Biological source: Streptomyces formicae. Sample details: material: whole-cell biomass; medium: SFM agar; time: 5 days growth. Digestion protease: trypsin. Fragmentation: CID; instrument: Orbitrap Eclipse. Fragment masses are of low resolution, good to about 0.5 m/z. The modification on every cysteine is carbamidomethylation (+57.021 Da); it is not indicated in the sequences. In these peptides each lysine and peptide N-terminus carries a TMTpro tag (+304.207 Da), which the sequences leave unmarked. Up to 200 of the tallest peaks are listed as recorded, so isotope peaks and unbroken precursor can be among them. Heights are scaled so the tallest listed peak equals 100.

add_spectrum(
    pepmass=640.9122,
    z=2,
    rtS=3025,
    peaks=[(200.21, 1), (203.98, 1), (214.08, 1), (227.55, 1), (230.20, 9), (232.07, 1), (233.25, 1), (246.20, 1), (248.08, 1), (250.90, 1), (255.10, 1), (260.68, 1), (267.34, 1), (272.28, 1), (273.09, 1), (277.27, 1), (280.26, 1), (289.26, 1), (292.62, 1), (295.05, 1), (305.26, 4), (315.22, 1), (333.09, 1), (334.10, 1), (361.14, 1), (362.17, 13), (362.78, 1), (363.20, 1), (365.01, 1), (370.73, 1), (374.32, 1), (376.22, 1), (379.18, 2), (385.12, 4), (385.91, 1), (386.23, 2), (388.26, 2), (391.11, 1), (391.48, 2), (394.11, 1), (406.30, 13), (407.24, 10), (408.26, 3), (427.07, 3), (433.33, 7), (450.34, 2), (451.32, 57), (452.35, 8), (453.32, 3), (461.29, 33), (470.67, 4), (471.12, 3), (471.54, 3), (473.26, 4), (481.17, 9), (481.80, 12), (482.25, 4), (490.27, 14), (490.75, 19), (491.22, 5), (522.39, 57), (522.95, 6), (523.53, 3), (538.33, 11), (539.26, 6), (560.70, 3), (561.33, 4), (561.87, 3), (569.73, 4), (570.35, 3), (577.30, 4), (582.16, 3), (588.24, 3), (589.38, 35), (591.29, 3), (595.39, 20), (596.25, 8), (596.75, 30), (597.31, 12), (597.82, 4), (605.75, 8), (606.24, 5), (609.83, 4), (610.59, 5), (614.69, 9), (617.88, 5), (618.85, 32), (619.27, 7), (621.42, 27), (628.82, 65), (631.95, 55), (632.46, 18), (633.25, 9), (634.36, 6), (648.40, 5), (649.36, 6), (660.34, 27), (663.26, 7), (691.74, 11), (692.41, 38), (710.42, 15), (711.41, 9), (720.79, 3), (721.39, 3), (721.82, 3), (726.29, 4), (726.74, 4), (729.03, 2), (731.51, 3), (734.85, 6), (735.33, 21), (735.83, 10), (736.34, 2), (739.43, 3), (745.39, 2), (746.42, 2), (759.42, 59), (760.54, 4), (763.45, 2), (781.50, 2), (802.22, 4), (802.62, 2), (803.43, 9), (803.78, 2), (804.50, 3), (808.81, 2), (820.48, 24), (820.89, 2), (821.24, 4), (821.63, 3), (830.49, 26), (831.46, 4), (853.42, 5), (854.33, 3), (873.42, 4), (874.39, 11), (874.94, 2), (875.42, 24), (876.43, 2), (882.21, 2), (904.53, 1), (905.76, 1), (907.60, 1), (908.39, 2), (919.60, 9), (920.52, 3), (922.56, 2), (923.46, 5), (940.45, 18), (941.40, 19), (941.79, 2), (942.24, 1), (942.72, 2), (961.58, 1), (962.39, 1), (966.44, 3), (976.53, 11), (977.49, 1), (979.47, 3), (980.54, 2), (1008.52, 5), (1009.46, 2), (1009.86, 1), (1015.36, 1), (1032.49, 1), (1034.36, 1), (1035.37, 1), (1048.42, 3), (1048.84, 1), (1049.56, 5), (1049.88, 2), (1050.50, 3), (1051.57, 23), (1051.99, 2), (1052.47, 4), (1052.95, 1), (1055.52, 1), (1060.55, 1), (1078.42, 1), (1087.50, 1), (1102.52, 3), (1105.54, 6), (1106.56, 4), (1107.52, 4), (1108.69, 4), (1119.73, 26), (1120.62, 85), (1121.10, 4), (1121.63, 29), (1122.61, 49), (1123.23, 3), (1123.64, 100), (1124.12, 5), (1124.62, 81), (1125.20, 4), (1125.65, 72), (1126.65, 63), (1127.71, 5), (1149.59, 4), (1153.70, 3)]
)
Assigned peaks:
  451.32 y1+ +K
  522.39 y2+ +A
  621.42 y3+ +V
  692.41 y4+ +A
  820.48 y5+ +Q
  919.60 y6+ +V
  362.17 b1+ +G
  461.29 b2+ +V
  589.38 b3+ +Q
  660.34 b4+ +A
  759.42 b5+ +V
  830.49 b6+ +A
  561.33 a3+
  631.95 precursor-H2O++
  452.35 y1+ iso1
  760.54 b5+ iso1
  831.46 b6+ iso1
  920.52 y6+ iso1
Rank 1: GVQAVAK (0.99)
Modifications: only the fixed ones
Molecular formula: C45[13C]14H103N11[15N]4O15
Calculated mass: 1279.8109 Da
Error: -0.8 ppm
Matched intensity: 26%
Bonds covered: 6 of 6
From protein: Isoleucine--tRNA ligase (ileS, A0A291Q6K4)
Residues: 886-892
Organism: Streptomyces formicae
Precursor neutral mass: 1279.810 Da
Order not shown by the fragments: none